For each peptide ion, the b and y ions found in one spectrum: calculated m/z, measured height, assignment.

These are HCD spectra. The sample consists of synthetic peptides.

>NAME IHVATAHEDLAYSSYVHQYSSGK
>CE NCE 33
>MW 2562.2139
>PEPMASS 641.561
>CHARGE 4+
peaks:
251.150 (int. 999) b2
147.113 (int. 618) y1
806.377 (int. 570) b22+++
806.379 (int. 570) y7
541.262 (int. 417) y5
487.738 (int. 404) b9++
403.693 (int. 297) y7++
350.219 (int. 253) b3
669.320 (int. 241) y6
905.448 (int. 234) y8
204.134 (int. 207) y2
579.799 (int. 197) b11++
544.280 (int. 185) b10++
378.198 (int. 177) y4
621.791 (int. 163) y11++
291.166 (int. 150) y3
632.308 (int. 142) b17+++
578.275 (int. 129) y10++
1242.575 (int. 111) y11
1155.543 (int. 102) y10
738.841 (int. 99) y13++
593.341 (int. 89) b6
657.634 (int. 83) y17+++

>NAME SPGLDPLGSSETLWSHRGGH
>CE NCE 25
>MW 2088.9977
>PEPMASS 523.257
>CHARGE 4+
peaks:
705.829 (int. 999) y13++
567.277 (int. 358) b6
470.225 (int. 253) b5
633.802 (int. 211) y11++
525.765 (int. 192) y9++
677.318 (int. 161) y12++
590.286 (int. 140) y10++
418.699 (int. 83) y7++
737.383 (int. 75) b8
650.312 (int. 72) y6
475.241 (int. 68) y8++
540.934 (int. 63) y15+++
680.361 (int. 58) b7
836.391 (int. 54) y7
451.881 (int. 50) y12+++
422.871 (int. 41) y11+++
470.888 (int. 41) y13+++
762.371 (int. 36) y14++
185.092 (int. 32) b2
563.280 (int. 27) y5
156.077 (int. 24) y1
824.415 (int. 24) b9
355.198 (int. 22) b4
810.898 (int. 22) y15++
426.221 (int. 21) y4
325.660 (int. 17) y6++
579.276 (int. 14) y16+++
242.114 (int. 13) b3
949.475 (int. 12) y8
350.846 (int. 11) y9+++
270.120 (int. 11) y3
1141.537 (int. 10) b12
868.411 (int. 9) y16++
911.447 (int. 8) b10
282.143 (int. 8) y5++
1050.523 (int. 8) y9
1040.490 (int. 7) b11
508.583 (int. 5) y14+++
393.860 (int. 4) y10+++
317.163 (int. 4) y8+++
645.650 (int. 3) b19+++

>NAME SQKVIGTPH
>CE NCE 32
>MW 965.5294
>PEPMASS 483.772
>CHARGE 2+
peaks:
253.130 (int. 999) y2
156.077 (int. 501) y1
216.098 (int. 427) b2
524.283 (int. 370) y5
751.446 (int. 313) y7
443.261 (int. 312) b4
411.199 (int. 300) y4
623.351 (int. 293) y6
376.227 (int. 157) y7++
344.193 (int. 106) b3
714.414 (int. 83) b7
556.345 (int. 60) b5

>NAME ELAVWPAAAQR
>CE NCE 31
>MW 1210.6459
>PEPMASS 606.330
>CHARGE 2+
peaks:
613.342 (int. 999) y6
799.421 (int. 559) y7
314.171 (int. 245) b3
898.489 (int. 137) y8
243.134 (int. 134) b2
969.526 (int. 131) y9
413.239 (int. 94) b4
307.174 (int. 65) y6++
516.289 (int. 47) y5
400.214 (int. 46) y7++
599.319 (int. 41) b5
175.119 (int. 40) y1
445.252 (int. 28) y4
374.215 (int. 19) y3
303.178 (int. 8) y2

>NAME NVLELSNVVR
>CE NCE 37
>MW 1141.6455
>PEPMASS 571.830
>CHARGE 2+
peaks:
929.541 (int. 999) y8
816.457 (int. 622) y7
687.415 (int. 528) y6
214.119 (int. 520) b2
574.331 (int. 336) y5
175.119 (int. 214) y1
327.203 (int. 146) b3
487.299 (int. 76) y4
274.187 (int. 57) y2
373.256 (int. 36) y3
456.245 (int. 30) b4
656.361 (int. 24) b6
465.274 (int. 8) y8++
1028.610 (int. 7) y9
569.329 (int. 3) b5

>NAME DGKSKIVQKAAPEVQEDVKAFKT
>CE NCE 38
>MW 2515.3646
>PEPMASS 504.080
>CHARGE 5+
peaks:
120.066 (int. 999) y1
347.218 (int. 890) y6++
466.266 (int. 746) y4
248.160 (int. 724) y2
594.361 (int. 661) y5
676.880 (int. 596) b13++
563.833 (int. 579) b11++
388.183 (int. 487) b4
516.278 (int. 476) b5
726.414 (int. 393) b14++
937.499 (int. 349) y8
528.314 (int. 344) b10++
629.362 (int. 311) b6
728.430 (int. 302) b7
492.795 (int. 268) b9++
301.151 (int. 251) b3
808.456 (int. 242) y7
395.229 (int. 222) y3
856.489 (int. 219) b8
695.864 (int. 177) y12++
297.684 (int. 176) y5++
315.184 (int. 159) b6++
612.359 (int. 147) b12++
451.589 (int. 143) b13+++
464.245 (int. 142) y12+++
1126.658 (int. 142) b11
408.575 (int. 142) b12+++
693.429 (int. 139) y6
173.056 (int. 102) b2

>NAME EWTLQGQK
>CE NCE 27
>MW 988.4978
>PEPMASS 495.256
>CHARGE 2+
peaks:
674.383 (int. 999) y6
460.251 (int. 555) y4
332.193 (int. 547) y3
573.336 (int. 468) y5
147.113 (int. 157) y1
337.695 (int. 117) y6++
316.129 (int. 73) b2
275.171 (int. 32) y2
860.462 (int. 28) y7
417.177 (int. 25) b3
430.735 (int. 25) y7++
287.171 (int. 14) y5++

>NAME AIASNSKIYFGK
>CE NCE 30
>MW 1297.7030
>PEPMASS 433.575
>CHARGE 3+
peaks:
557.798 (int. 999) y10++
522.280 (int. 478) y9++
514.266 (int. 320) y4
204.134 (int. 318) y2
627.350 (int. 270) y5
185.128 (int. 267) b2
351.203 (int. 258) y3
478.764 (int. 230) y8++
842.477 (int. 230) y7
147.113 (int. 171) y1
755.445 (int. 161) y6
956.520 (int. 142) y8
421.742 (int. 65) y7++
1043.552 (int. 62) y9
614.340 (int. 56) y11++
1114.589 (int. 10) y10

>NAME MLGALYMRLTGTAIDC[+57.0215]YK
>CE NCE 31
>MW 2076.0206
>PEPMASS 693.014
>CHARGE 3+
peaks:
916.955 (int. 999) y16++
796.384 (int. 256) y13++
973.497 (int. 246) y17++
852.926 (int. 246) y14++
245.132 (int. 198) b2
470.207 (int. 184) y3
302.153 (int. 160) b3
147.113 (int. 116) y1
585.234 (int. 115) y4
310.176 (int. 108) y2
888.445 (int. 87) y15++
714.852 (int. 78) y12++
927.424 (int. 67) y8
373.190 (int. 62) b4
698.318 (int. 59) y5
769.355 (int. 56) y6
1028.472 (int. 33) y9
1141.556 (int. 20) y10
649.332 (int. 17) y11++
649.338 (int. 17) b6

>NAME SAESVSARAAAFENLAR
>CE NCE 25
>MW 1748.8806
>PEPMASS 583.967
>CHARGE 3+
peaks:
796.413 (int. 999) y15++
731.892 (int. 974) y14++
638.841 (int. 817) y12++
159.076 (int. 539) b2
688.376 (int. 388) y13++
288.119 (int. 161) b3
595.325 (int. 140) y11++
602.326 (int. 138) y5
749.394 (int. 108) y6
473.283 (int. 103) y4
820.431 (int. 83) y7
375.151 (int. 74) b4
375.201 (int. 70) y6++
831.932 (int. 46) y16++
430.217 (int. 44) b9++
559.807 (int. 42) y10++
175.119 (int. 40) y1
788.390 (int. 38) b8
788.392 (int. 38) b16++
465.736 (int. 36) b10++
574.788 (int. 35) b12++
1001.501 (int. 35) b11
501.254 (int. 33) b11++
246.156 (int. 29) y2
474.219 (int. 29) b5
930.464 (int. 18) b10
891.468 (int. 15) y8
359.240 (int. 15) y3
410.719 (int. 13) y7++
962.505 (int. 12) y9
301.666 (int. 9) y5++

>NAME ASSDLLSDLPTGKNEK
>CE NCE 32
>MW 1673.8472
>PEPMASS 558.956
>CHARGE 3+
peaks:
773.415 (int. 999) y7
601.325 (int. 622) y11++
544.783 (int. 483) y10++
758.896 (int. 468) y14++
1088.558 (int. 364) y10
387.211 (int. 334) y7++
159.076 (int. 316) b2
657.867 (int. 271) y12++
443.753 (int. 219) y8++
715.380 (int. 213) y13++
802.412 (int. 202) y15++
886.499 (int. 174) y8
676.362 (int. 129) y6
1001.526 (int. 127) y9
575.315 (int. 110) y5
1201.642 (int. 84) y11
361.135 (int. 79) b4
390.198 (int. 78) y3
147.113 (int. 68) y1
501.267 (int. 59) y9++
474.219 (int. 44) b5
518.293 (int. 27) y4
789.362 (int. 26) b8
276.155 (int. 22) y2
587.304 (int. 19) b6
674.336 (int. 18) b7
1314.726 (int. 6) y12
338.685 (int. 6) y6++

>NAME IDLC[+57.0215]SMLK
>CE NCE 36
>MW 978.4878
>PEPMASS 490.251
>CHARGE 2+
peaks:
229.118 (int. 999) b2
866.411 (int. 996) y7
638.300 (int. 816) y5
260.197 (int. 794) y2
751.384 (int. 767) y6
478.269 (int. 764) y4
147.113 (int. 632) y1
391.237 (int. 492) y3
342.202 (int. 41) b3
720.305 (int. 35) b6

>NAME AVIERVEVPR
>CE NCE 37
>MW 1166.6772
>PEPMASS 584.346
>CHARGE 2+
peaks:
797.452 (int. 999) b7
175.119 (int. 695) y1
896.520 (int. 439) b8
378.230 (int. 370) y6++
371.240 (int. 359) y3
599.351 (int. 341) y5
171.113 (int. 338) b2
272.172 (int. 310) y2
500.283 (int. 198) y4
569.341 (int. 128) b5
284.197 (int. 94) b3
499.293 (int. 88) y8++
993.573 (int. 72) b9
442.751 (int. 46) y7++
413.239 (int. 42) b4
668.409 (int. 39) b6

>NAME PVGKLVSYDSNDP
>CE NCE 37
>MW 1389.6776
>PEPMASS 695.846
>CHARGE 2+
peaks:
116.071 (int. 999) y1
382.245 (int. 377) b4
495.329 (int. 372) b5
594.397 (int. 350) b6
231.098 (int. 345) y2
197.128 (int. 305) b2
254.150 (int. 112) b3
681.429 (int. 88) b7
480.263 (int. 86) b9++
959.520 (int. 66) b9
844.493 (int. 59) b8
1046.552 (int. 44) b10
1275.622 (int. 35) b12
1160.595 (int. 35) b11
523.779 (int. 20) b10++
341.218 (int. 14) b7++